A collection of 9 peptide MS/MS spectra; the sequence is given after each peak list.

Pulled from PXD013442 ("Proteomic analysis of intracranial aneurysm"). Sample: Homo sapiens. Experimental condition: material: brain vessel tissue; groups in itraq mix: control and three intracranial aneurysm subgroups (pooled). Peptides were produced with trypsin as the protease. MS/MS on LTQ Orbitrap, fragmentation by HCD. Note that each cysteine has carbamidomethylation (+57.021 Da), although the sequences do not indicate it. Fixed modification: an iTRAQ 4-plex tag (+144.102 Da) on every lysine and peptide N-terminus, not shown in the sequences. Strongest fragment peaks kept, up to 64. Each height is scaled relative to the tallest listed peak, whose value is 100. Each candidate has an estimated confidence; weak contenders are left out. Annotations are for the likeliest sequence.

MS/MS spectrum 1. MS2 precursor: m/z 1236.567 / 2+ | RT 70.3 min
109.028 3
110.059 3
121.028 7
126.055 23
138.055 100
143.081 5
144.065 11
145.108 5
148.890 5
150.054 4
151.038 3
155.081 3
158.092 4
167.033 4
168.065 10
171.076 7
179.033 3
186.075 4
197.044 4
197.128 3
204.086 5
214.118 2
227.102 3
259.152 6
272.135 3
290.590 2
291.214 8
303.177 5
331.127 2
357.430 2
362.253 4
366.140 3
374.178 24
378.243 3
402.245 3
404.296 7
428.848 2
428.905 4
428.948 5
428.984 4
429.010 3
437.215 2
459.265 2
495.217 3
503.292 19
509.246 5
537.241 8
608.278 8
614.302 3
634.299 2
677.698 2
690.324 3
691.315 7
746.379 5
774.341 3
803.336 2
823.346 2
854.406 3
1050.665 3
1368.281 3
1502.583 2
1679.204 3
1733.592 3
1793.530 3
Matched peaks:
m/z 402.245: y3 +INR
m/z 503.292: y4 +T
m/z 746.379: y6 +QD
m/z 259.152: b1 +N
m/z 374.178: b2 +D
m/z 537.241: b3 +Y
m/z 608.278: b4 +A
m/z 158.092: y1-NH3
m/z 272.135: y2-NH3
m/z 691.315: b5-H2O
m/z 509.246: a3
m/z 145.108: cleaved tag
ID: NDYATM[+15.9949]LPDSTEIDQDTINR (prob. 90%)
Mods: oxidation on M6 | Elemental formula: C99[13C]3H162N27[15N]O41S | Cleavages seen: 7 of 19 | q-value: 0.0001

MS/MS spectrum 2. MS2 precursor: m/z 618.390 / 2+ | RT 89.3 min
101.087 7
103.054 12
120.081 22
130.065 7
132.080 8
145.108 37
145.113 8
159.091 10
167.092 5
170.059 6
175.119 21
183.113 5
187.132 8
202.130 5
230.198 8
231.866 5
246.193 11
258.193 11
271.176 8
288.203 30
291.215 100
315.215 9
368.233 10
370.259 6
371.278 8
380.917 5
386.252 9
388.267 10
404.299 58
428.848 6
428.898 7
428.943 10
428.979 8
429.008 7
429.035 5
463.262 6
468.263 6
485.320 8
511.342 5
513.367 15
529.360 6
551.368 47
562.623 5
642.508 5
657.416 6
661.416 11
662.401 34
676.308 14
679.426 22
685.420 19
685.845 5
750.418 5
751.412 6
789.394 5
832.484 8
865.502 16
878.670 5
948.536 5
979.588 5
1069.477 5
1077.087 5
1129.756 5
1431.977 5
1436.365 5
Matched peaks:
m/z 291.215: y1 +K
m/z 404.299: y2 +I
m/z 551.368: y3 +F
m/z 679.426: y4 +Q
m/z 865.502: y5 +W
m/z 258.193: b1 +I
m/z 371.278: b2 +I
m/z 685.420: b4 +WQ
m/z 832.484: b5 +F
m/z 661.416: y4-H2O
m/z 662.401: y4-NH3
m/z 230.198: a1
m/z 529.360: a3
m/z 120.081: imm(F)
m/z 159.091: imm(W)
m/z 145.108: cleaved tag
ID: IIWQFIK (prob. 99%)
Mods: only the fixed ones | Elemental formula: C57[13C]6H98N12[15N]2O11 | Cleavages seen: 6 of 6 | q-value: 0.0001

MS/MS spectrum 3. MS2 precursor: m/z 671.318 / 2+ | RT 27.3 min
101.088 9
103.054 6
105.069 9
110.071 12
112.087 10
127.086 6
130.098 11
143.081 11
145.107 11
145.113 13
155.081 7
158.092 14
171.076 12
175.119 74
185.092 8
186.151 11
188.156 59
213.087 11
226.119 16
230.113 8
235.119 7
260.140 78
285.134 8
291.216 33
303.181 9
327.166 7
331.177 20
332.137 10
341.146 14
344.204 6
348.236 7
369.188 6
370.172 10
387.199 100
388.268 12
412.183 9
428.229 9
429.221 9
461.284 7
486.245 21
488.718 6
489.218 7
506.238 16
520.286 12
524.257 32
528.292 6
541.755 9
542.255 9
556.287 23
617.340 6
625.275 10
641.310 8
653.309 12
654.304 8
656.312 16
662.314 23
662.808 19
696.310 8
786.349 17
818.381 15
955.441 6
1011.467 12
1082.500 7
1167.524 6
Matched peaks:
m/z 175.119: y1 +R
m/z 387.199: y3 +PD
m/z 524.257: y4 +H
m/z 786.349: y6 +DF
m/z 1011.467: y8 +PQ
m/z 506.238: y8++
m/z 1082.500: y9 +A
m/z 541.755: y9++
m/z 260.140: b1 +D
m/z 331.177: b2 +A
m/z 428.229: b3 +P
m/z 556.287: b4 +Q
m/z 818.381: b6 +DF
m/z 955.441: b7 +H
m/z 1167.524: b9 +PD
m/z 158.092: y1-NH3
m/z 369.188: y3-H2O
m/z 370.172: y3-NH3
m/z 654.304: y5-NH3
m/z 327.166: y5-H2O++
m/z 653.309: b5-H2O
m/z 303.181: a2
m/z 528.292: a4
m/z 662.314: precursor-H2O++
m/z 662.808: precursor-NH3++
m/z 185.092: internal-PD-CO
m/z 213.087: internal-PD
m/z 226.119: internal-PQ
m/z 235.119: internal-HP
m/z 285.134: internal-FH
m/z 341.146: internal-PQD
m/z 412.183: internal-APQD
m/z 625.275: internal-PQDFH
m/z 110.071: imm(H)
m/z 112.087: imm(R-NH3)
m/z 542.255: y9++ isotope
ID: DAPQDFHPDR (prob. 99%)
Mods: only the fixed ones | Elemental formula: C55[13C]3H84N17[15N]O19 | Cleavages seen: 7 of 9 | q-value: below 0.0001

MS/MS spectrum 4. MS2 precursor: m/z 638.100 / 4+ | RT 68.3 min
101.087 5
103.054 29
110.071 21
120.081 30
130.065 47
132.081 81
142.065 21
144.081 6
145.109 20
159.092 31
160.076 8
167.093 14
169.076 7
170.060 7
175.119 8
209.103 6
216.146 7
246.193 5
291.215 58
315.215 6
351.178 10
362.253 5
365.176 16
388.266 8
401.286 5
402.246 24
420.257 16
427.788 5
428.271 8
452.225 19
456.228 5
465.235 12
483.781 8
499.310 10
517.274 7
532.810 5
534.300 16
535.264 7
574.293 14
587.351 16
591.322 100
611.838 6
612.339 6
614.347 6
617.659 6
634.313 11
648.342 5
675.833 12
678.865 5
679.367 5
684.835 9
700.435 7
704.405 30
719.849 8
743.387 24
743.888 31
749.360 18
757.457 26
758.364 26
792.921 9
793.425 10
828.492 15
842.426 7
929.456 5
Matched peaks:
m/z 175.119: y1 +R
m/z 401.286: y3 +LL
m/z 587.351: y5 +GE
m/z 700.435: y6 +L
m/z 757.457: y7 +G
m/z 828.492: y8 +A
m/z 532.810: y10++ +VH
m/z 216.146: b1 +A
m/z 315.215: b2 +V
m/z 614.347: b10++
m/z 678.865: b11++ +E
m/z 743.387: b12++ +E
m/z 792.921: b13++ +V
m/z 110.071: imm(H)
m/z 145.109: cleaved tag
m/z 679.367: b11++ isotope
m/z 743.888: b12++ isotope
m/z 793.425: b13++ isotope
ID: AVLSAEQLRDEEVHAGLGELLR (prob. 98%)
Mods: only the fixed ones | Elemental formula: C107[13C]3H185N32[15N]O36 | Cleavages seen: 12 of 21 | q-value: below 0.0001

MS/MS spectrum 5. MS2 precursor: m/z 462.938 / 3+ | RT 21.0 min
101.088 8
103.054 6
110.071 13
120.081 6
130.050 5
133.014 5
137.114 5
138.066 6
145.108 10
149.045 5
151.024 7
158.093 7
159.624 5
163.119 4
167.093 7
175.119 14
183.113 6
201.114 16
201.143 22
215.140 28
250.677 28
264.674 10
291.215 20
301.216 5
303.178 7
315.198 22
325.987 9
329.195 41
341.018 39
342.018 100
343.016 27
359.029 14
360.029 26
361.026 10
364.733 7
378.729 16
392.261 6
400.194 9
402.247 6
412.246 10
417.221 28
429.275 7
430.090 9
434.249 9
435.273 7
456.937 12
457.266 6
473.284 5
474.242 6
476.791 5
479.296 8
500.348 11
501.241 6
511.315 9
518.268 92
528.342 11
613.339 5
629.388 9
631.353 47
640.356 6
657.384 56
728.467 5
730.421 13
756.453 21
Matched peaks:
m/z 175.119: y1 +R
m/z 303.178: y2 +Q
m/z 417.221: y3 +N
m/z 518.268: y4 +T
m/z 631.353: y5 +L
m/z 730.421: y6 +V
m/z 301.216: b1 +R
m/z 429.275: b2 +Q
m/z 215.140: b2++
m/z 528.342: b3 +V
m/z 264.674: b3++
m/z 657.384: b4 +E
m/z 329.195: b4++
m/z 756.453: b5 +V
m/z 378.729: b5++
m/z 435.273: b6++ +L
m/z 158.093: y1-NH3
m/z 400.194: y3-NH3
m/z 501.241: y4-NH3
m/z 613.339: y5-H2O
m/z 412.246: b2-NH3
m/z 511.315: b3-NH3
m/z 640.356: b4-NH3
m/z 476.791: b7-H2O++
m/z 500.348: a3
m/z 629.388: a4
m/z 456.937: precursor-H2O+++
m/z 457.266: precursor-NH3+++
ID: RQVEVLTNQR (prob. 99%)
Mods: only the fixed ones | Elemental formula: C55[13C]3H103N20[15N]O18 | Cleavages seen: 9 of 9 | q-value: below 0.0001

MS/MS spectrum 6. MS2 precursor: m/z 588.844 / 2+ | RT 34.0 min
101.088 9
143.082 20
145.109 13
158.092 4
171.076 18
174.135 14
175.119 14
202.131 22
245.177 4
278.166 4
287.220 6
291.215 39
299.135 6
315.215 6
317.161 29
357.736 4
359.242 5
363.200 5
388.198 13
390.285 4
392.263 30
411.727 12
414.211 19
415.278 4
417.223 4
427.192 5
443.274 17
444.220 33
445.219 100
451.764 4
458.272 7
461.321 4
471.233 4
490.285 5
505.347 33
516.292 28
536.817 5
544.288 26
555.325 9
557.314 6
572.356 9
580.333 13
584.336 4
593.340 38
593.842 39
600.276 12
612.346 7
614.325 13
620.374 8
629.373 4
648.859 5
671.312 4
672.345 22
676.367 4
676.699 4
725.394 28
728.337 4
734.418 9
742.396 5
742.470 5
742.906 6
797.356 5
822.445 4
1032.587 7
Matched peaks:
m/z 291.215: y1 +K
m/z 392.263: y2 +T
m/z 505.347: y3 +L
m/z 620.374: y4 +D
m/z 734.418: y5 +N
m/z 202.131: b1 +G
m/z 315.215: b2 +I
m/z 443.274: b3 +Q
m/z 557.314: b4 +N
m/z 672.345: b5 +D
m/z 174.135: a1
m/z 287.220: a2
m/z 415.278: a3
m/z 580.333: precursor-NH3++
m/z 145.109: cleaved tag
ID: GIQNDLTK (prob. 99%)
Mods: only the fixed ones | Elemental formula: C45[13C]6H89N13[15N]2O16 | Cleavages seen: 7 of 7 | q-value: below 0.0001

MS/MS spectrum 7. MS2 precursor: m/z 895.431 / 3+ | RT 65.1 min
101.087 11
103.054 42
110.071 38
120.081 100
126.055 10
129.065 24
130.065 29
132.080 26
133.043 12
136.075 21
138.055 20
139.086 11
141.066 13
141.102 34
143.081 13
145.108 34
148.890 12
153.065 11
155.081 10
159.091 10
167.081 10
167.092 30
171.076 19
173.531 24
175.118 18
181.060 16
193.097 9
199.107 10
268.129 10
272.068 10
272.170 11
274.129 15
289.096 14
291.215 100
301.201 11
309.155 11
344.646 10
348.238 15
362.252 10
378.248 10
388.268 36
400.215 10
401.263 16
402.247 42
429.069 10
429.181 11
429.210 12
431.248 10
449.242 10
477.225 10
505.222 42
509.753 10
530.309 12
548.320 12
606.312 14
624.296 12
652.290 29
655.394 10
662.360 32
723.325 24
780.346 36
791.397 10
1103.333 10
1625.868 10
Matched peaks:
m/z 291.215: y1 +K
m/z 548.320: y3 +EQ
m/z 662.360: y4 +N
m/z 400.215: y5++ +H
m/z 505.222: b3 +ACE
m/z 652.290: b4 +F
m/z 723.325: b5 +A
m/z 780.346: b6 +G
m/z 401.263: y2-H2O
m/z 402.247: y2-NH3
m/z 530.309: y3-H2O
m/z 477.225: a3
m/z 624.296: a4
m/z 110.071: imm(H)
m/z 120.081: imm(F)
m/z 133.043: imm(C(cam))
m/z 145.108: cleaved tag
ID: ACEFAGFQCQIQFGPHNEQK (prob. 90%)
Mods: only the fixed ones | Elemental formula: C112[13C]6H174N32[15N]2O34S2 | Cleavages seen: 8 of 19 | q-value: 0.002

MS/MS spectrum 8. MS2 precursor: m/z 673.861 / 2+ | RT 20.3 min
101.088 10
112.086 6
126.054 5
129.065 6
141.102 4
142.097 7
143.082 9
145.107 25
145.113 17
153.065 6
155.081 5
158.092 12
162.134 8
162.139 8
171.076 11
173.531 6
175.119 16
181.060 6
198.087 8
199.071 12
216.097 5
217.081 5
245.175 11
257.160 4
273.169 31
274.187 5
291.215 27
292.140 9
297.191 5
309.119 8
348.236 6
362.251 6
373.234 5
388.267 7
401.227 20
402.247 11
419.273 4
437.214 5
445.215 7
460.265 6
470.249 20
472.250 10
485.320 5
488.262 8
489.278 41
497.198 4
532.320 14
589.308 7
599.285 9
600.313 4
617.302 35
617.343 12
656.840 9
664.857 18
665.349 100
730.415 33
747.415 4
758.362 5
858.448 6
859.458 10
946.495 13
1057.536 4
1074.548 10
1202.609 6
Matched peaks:
m/z 175.119: y1 +R
m/z 274.187: y2 +V
m/z 402.247: y3 +Q
m/z 489.278: y4 +S
m/z 617.343: y5 +Q
m/z 730.415: y6 +L
m/z 859.458: y7 +E
m/z 946.495: y8 +S
m/z 1074.548: y9 +Q
m/z 273.169: b1 +Q
m/z 401.227: b2 +Q
m/z 488.262: b3 +S
m/z 617.302: b4 +E
m/z 858.448: b6 +LQ
m/z 158.092: y1-NH3
m/z 257.160: y2-NH3
m/z 472.250: y4-NH3
m/z 600.313: y5-NH3
m/z 1057.536: y9-NH3
m/z 470.249: b3-H2O
m/z 599.285: b4-H2O
m/z 245.175: a1
m/z 373.234: a2
m/z 460.265: a3
m/z 589.308: a4
m/z 664.857: precursor-H2O++
m/z 665.349: precursor-NH3++
m/z 198.087: internal-QS-H2O
m/z 199.071: internal-SE-H2O
m/z 216.097: internal-QS
m/z 217.081: internal-SE
m/z 112.086: imm(R-NH3)
ID: QQSELQSQVR (prob. 99%)
Mods: only the fixed ones | Elemental formula: C52[13C]3H95N18[15N]O20 | Cleavages seen: 9 of 9 | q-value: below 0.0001

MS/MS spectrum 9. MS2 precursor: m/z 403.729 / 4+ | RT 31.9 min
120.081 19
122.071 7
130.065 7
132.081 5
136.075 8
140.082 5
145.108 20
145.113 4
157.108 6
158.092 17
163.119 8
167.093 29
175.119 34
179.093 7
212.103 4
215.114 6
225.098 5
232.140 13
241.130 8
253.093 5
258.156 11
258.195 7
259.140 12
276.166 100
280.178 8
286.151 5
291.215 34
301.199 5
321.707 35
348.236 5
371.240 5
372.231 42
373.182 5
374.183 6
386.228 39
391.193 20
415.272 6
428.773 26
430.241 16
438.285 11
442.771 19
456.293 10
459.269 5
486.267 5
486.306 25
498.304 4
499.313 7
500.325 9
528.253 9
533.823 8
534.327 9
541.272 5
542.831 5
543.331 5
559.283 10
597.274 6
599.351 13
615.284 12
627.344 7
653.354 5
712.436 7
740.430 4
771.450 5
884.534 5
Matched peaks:
m/z 175.119: y1 +R
m/z 276.166: y2 +T
m/z 391.193: y3 +D
m/z 528.253: y4 +H
m/z 615.284: y5 +S
m/z 258.195: b1 +L
m/z 486.306: b3 +ID
m/z 321.707: b4++ +R
m/z 771.450: b5 +E
m/z 386.228: b5++
m/z 884.534: b6 +I
m/z 442.771: b6++
m/z 499.313: b7++ +I
m/z 542.831: b8++ +S
m/z 157.108: y1-H2O
m/z 158.092: y1-NH3
m/z 258.156: y2-H2O
m/z 259.140: y2-NH3
m/z 373.182: y3-H2O
m/z 597.274: y5-H2O
m/z 533.823: b8-H2O++
m/z 225.098: internal-SH
m/z 253.093: internal-HD
m/z 286.151: internal-RE
m/z 145.108: cleaved tag
m/z 534.327: b8-H2O++ isotope
m/z 543.331: b8++ isotope
ID: LIDREIISHDTR (prob. 99%)
Mods: only the fixed ones | Elemental formula: C66[13C]3H118N21[15N]O22 | Cleavages seen: 10 of 11 | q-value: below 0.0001